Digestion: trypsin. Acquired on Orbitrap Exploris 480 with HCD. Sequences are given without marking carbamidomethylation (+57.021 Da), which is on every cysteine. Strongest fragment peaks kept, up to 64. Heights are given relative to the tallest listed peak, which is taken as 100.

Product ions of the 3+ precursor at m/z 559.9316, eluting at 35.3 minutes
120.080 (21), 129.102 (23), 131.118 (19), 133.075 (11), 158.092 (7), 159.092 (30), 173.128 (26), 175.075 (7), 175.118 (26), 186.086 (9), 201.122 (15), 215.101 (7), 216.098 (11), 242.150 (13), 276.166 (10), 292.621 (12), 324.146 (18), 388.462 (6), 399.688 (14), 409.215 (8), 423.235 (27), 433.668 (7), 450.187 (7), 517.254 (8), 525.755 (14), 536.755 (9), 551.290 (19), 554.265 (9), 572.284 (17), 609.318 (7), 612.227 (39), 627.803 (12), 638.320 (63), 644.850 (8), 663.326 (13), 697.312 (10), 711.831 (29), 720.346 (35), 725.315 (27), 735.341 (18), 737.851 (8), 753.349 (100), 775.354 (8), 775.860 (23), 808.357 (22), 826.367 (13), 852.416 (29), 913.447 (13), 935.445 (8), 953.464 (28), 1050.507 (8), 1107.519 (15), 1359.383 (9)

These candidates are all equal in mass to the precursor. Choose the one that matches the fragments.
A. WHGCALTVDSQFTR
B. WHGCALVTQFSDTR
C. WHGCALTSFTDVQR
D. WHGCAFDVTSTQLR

Choose A, WHGCALTVDSQFTR. Matched b and y ions per candidate: 12 for A, 7 for B, 7 for C and 3 for D.

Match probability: 99%
Annotated peaks: 120.080 = imm(F) | 158.092 = y1-NH3 | 159.092 = imm(W) | 173.128 = internal TV-CO | 175.118 = y1 | 201.122 = internal TV | 215.101 = internal VD | 216.098 = internal SQ | 276.166 = y2 | 324.146 = b2 | 423.235 = y3 | 551.290 = y4 | 612.227 = b5 | 638.320 = y5 | 725.315 = b6 | 735.341 = y6-H2O | 753.349 = y6 | 808.357 = b7-H2O | 826.367 = b7 | 852.416 = y7 | 935.445 = y8-H2O | 953.464 = y8